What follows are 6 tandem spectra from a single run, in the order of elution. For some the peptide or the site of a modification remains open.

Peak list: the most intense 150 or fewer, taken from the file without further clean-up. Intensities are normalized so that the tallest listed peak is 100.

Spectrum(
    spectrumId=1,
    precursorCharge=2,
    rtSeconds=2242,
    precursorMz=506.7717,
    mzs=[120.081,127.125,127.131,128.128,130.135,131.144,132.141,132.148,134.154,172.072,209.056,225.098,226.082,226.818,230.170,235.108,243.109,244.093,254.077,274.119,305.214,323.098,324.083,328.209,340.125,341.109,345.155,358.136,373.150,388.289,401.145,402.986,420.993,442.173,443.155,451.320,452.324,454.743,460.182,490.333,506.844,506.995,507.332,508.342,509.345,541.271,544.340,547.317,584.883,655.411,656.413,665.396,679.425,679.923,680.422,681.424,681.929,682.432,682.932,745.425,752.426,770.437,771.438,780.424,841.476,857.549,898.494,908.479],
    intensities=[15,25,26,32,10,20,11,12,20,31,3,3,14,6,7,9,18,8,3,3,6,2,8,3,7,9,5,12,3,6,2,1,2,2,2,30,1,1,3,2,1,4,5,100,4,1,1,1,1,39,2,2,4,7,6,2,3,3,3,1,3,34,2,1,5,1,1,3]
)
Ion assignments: [(655.411, "y3"), (770.437, "y4"), (128.128, "tag reporter"), (172.072, "b2"), (451.320, "y1"), (127.131, "tag reporter"), (127.125, "tag reporter"), (131.144, "tag reporter"), (134.154, "tag reporter"), (243.109, "b3"), (120.081, "F immonium"), (226.082, "b3-NH3"), (358.136, "b4"), (132.148, "tag reporter"), (132.141, "tag reporter"), (130.135, "tag reporter"), (341.109, "b4-NH3"), (244.093, "internal GAD"), (340.125, "b4-H2O"), (305.214, "cleaved tag"), (841.476, "y5"), (752.426, "y4-H2O"), (225.098, "b3-H2O"), (771.438, "y4 M+1"), (490.333, "y2-H2O"), (656.413, "y3 M+1"), (452.324, "y1 M+1"), (898.494, "y6")]
Candidate peptides:
- NGADFGK[TMTpro] - 98%
Measured neutral mass: 1011.529 Da
Residues the ladder does not order: F5-G6

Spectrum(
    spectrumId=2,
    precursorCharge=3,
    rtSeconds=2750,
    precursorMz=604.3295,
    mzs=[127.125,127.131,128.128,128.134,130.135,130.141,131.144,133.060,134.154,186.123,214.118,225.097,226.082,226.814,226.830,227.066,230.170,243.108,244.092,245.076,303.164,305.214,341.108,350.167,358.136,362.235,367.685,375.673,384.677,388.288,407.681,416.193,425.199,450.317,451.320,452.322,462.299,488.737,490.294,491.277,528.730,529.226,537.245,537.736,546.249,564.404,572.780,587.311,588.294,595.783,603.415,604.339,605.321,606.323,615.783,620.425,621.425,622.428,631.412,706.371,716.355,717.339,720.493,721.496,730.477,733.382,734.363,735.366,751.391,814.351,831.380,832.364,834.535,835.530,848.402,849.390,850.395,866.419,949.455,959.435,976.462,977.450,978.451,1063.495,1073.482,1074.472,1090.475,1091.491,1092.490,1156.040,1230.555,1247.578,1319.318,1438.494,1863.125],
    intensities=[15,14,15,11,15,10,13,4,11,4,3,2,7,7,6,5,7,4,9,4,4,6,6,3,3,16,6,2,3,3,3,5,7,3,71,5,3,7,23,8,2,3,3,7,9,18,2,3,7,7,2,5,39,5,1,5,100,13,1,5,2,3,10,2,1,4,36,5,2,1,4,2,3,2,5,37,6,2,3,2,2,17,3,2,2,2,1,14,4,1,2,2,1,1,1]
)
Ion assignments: [(621.425, "y3"), (451.320, "y1"), (849.390, "b5"), (734.363, "b4"), (490.294, "b2"), (564.404, "y2"), (977.450, "b6"), (362.235, "b1"), (130.135, "tag reporter"), (128.128, "tag reporter"), (127.125, "tag reporter"), (1091.491, "b7"), (127.131, "tag reporter"), (131.144, "tag reporter"), (622.428, "y3 M+1"), (128.134, "tag reporter"), (134.154, "tag reporter"), (130.141, "tag reporter"), (720.493, "y4"), (244.092, "internal QN[Deamidated]"), (588.294, "b3-NH3"), (305.214, "cleaved tag"), (850.395, "b5 M+1"), (452.322, "y1 M+1"), (706.371, "a4"), (735.366, "b4 M+1"), (227.066, "internal N[Deamidated]E-H2O"), (1092.490, "b7 M+1"), (186.123, "internal NV-CO"), (245.076, "internal N[Deamidated]E"), (243.108, "internal QN"), (831.380, "b5-H2O"), (462.299, "a2"), (834.535, "y5"), (717.339, "b4-NH3"), (214.118, "internal NV"), (978.451, "b6 M+1"), (587.311, "b3-H2O"), (949.455, "a6"), (358.136, "internal DQN"), (1074.472, "b7-NH3"), (603.415, "y3-H2O"), (1063.495, "a7"), (1230.555, "b9-NH3"), (721.496, "y4 M+1"), (716.355, "b4-H2O"), (832.364, "b5-NH3"), (1247.578, "b9"), (959.435, "b6-H2O"), (1073.482, "b7-H2O")]
Candidate peptides:
- [TMTpro]-GQN[Deamidated]EDQNVGIK[TMTpro] - 75%
- [TMTpro]-GQ[Deamidated]NEDQNVGIK[TMTpro] - 20%
Measured neutral mass: 1809.967 Da

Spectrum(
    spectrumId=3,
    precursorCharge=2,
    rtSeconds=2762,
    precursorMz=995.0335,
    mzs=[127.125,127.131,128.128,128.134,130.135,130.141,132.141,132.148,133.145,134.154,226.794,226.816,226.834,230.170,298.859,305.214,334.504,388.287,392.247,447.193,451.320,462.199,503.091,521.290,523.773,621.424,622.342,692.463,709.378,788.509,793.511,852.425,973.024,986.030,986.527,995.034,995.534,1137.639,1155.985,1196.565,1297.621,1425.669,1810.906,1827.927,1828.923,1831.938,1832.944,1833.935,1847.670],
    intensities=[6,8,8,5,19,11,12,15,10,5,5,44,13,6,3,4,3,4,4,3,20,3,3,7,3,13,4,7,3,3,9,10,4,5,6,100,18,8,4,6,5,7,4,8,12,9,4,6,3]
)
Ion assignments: [(995.034, "parent(2+)"), (451.320, "y1"), (130.135, "tag reporter"), (995.534, "parent(2+) M+1"), (132.148, "tag reporter"), (621.424, "y3"), (132.141, "tag reporter"), (130.141, "tag reporter"), (852.425, "b5"), (133.145, "tag reporter"), (793.511, "y5"), (127.131, "tag reporter"), (128.128, "tag reporter"), (1137.639, "y8"), (1425.669, "b11"), (692.463, "y4"), (521.290, "b2"), (1196.565, "b8"), (127.125, "tag reporter"), (986.527, "parent-H2O(2+) M+1"), (134.154, "tag reporter"), (128.134, "tag reporter"), (986.030, "parent-H2O(2+)"), (1297.621, "b9"), (305.214, "cleaved tag"), (622.342, "b3"), (392.247, "b1")]
Candidate peptides:
- [TMTpro]-SETTETQN[Deamidated]TAGLK[TMTpro] - 85%
- [TMTpro]-SETTETQ[Deamidated]NTAGLK[TMTpro] - 10%
Measured neutral mass: 1988.052 Da
Residues the ladder does not order: T4-E5, T6-N8

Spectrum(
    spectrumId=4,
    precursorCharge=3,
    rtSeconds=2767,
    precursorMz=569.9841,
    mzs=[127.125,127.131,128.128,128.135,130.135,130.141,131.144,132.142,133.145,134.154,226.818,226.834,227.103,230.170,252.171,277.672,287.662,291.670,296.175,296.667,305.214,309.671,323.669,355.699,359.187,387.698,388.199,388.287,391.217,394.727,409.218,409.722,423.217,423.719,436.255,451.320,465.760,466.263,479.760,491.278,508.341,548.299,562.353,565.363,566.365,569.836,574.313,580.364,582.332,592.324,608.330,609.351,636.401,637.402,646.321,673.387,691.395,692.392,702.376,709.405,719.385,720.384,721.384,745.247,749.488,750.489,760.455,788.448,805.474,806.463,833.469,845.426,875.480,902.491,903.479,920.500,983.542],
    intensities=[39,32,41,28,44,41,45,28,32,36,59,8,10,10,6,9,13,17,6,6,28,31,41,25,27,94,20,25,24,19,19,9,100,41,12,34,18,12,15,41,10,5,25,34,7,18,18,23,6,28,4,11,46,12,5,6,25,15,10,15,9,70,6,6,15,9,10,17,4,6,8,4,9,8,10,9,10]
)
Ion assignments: none
Candidate peptides: none found
Measured neutral mass: 1706.930 Da

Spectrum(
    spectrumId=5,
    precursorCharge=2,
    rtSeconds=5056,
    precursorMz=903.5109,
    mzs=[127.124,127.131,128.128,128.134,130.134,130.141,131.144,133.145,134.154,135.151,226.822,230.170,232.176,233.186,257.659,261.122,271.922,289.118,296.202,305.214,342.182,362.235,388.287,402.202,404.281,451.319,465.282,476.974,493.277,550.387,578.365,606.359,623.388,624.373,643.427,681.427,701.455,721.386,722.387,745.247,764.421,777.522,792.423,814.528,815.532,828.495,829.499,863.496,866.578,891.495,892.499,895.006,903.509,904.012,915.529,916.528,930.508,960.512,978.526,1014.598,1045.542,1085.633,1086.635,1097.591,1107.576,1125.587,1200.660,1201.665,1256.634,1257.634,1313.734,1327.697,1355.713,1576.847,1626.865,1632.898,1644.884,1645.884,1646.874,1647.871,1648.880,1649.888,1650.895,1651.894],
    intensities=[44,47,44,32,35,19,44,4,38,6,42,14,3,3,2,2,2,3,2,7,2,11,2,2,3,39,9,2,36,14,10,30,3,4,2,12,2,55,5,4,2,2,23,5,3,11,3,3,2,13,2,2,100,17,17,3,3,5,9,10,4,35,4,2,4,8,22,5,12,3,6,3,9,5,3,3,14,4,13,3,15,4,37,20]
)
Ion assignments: [(903.509, "parent(2+)"), (721.386, "b4"), (127.131, "tag reporter"), (127.124, "tag reporter"), (128.128, "tag reporter"), (131.144, "tag reporter"), (451.319, "y1"), (134.154, "tag reporter"), (493.277, "b2"), (130.134, "tag reporter"), (1085.633, "y7"), (128.134, "tag reporter"), (606.359, "b3"), (792.423, "b5"), (1200.660, "y8"), (130.141, "tag reporter"), (915.529, "y5"), (904.012, "parent(2+) M+1"), (550.387, "y2"), (891.495, "b6"), (681.427, "y3"), (1256.634, "b9"), (828.495, "y4"), (362.235, "b1"), (578.365, "a3"), (1014.598, "y6"), (465.282, "a2"), (978.526, "b7"), (1125.587, "b8"), (305.214, "cleaved tag"), (1313.734, "y9"), (135.151, "tag reporter"), (1201.665, "y8 M+1"), (960.512, "b7-H2O"), (722.387, "b4 M+1"), (1086.635, "y7 M+1"), (133.145, "tag reporter"), (1107.576, "b8-H2O"), (863.496, "a6"), (829.499, "y4 M+1"), (916.528, "y5 M+1"), (1257.634, "b9 M+1"), (1097.591, "a8"), (892.499, "b6 M+1")]
Candidate peptides:
- [TMTpro]-GMIN[Deamidated]AVSFMVK[TMTpro] - 99%
Measured neutral mass: 1805.007 Da
Residues the ladder does not order: none

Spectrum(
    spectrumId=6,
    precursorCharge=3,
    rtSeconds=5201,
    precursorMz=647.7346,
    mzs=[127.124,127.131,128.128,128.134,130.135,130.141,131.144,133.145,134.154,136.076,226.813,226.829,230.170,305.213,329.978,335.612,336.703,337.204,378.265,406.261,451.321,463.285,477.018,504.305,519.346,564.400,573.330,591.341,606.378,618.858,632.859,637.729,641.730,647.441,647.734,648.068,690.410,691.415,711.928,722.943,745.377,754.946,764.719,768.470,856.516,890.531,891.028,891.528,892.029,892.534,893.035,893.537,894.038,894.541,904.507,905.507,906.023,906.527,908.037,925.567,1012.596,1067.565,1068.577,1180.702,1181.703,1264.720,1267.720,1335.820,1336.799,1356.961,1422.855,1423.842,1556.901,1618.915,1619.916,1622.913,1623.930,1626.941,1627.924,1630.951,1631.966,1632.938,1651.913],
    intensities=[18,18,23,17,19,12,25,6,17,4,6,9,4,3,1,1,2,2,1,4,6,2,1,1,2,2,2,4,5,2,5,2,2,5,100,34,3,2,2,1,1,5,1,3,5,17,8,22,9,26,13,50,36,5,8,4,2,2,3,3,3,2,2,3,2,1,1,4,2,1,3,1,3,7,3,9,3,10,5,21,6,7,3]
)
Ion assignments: [(647.734, "parent(3+)"), (648.068, "parent(3+) M+1"), (131.144, "tag reporter"), (128.128, "tag reporter"), (130.135, "tag reporter"), (127.131, "tag reporter"), (127.124, "tag reporter"), (128.134, "tag reporter"), (134.154, "tag reporter"), (130.141, "tag reporter"), (451.321, "y1"), (133.145, "tag reporter"), (606.378, "b3"), (1335.820, "y9"), (406.261, "b1"), (768.470, "y11(2+)"), (925.567, "y5"), (305.213, "cleaved tag"), (1422.855, "y10"), (1012.596, "y6"), (463.285, "y5(2+)"), (641.730, "parent-H2O(3+)"), (564.400, "y2"), (711.928, "y10(2+)"), (519.346, "b2"), (378.265, "a1")]
Candidate peptides:
- [TMTpro]-TISPLISPELLK[TMTpro] + a sodium ion in place of a proton (+21.982 Da) (site open) - 40%
Measured neutral mass: 1940.182 Da

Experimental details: Digestion of the proteins employed trypsin. Spectra were acquired on Orbitrap Fusion Lumos.